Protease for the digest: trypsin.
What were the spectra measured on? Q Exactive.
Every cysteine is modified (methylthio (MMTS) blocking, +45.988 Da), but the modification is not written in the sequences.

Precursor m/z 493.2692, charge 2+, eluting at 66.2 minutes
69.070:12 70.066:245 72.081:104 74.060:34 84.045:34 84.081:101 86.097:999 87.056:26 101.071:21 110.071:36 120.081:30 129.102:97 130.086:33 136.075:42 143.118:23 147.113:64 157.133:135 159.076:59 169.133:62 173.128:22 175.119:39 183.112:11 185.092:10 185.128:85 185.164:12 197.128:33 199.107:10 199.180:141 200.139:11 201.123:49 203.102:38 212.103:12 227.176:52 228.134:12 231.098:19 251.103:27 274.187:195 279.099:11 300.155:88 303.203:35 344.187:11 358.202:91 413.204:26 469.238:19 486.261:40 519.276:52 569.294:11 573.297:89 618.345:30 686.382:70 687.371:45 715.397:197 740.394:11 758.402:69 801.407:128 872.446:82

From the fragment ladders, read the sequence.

The precursor appears at m/z 493.2692 with charge 2+; its neutral mass is 984.524 Da.

Take water plus a proton (19.018) as the start and read the y series from the C-terminus:
y1 175.119: +156.101 = R
y2 274.187: +99.068 = V
y4 486.261: +212.074 = a gap (could be D + P, in either order)
y5 573.297: +87.036 = S
y6 686.382: +113.085 = L/I
y7 801.407: +115.025 = D
y8 872.446: +71.039 = A
The last y ion falls 113.09 short of MH+, which corresponds to L/I

b ions: N-terminus first, starting mass one proton (1.007):
b2 185.128: +184.121 = a gap (could be A + L/I, in either order)
b3 300.155: +115.027 = D

Together the steps give LADLS{212.074}VR, with each open stretch written as its mass. I and L are not distinguished.

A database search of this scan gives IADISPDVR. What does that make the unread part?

The gap of 212.074 is PD, calculated 212.080.
The whole peptide comes to 984.524 Da, against 984.524 measured.

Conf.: 99%
Ions assigned: y1 +R 175.119 | y2 +V 274.187 | y4 +PD 486.261 | y5 +S 573.297 | y6 +I 686.382 | y7 +D 801.407 | y8 +A 872.446 | b2 +IA 185.128 | b3 +D 300.155 | y4-NH3 469.238 | a2 157.133 | internal-IS-CO 173.128 | internal-IS-H2O 183.112 | internal-SP 185.092 | internal-IS 201.123 | internal-DISP 413.204 | imm P 70.066 | imm V 72.081 | imm L/I 86.097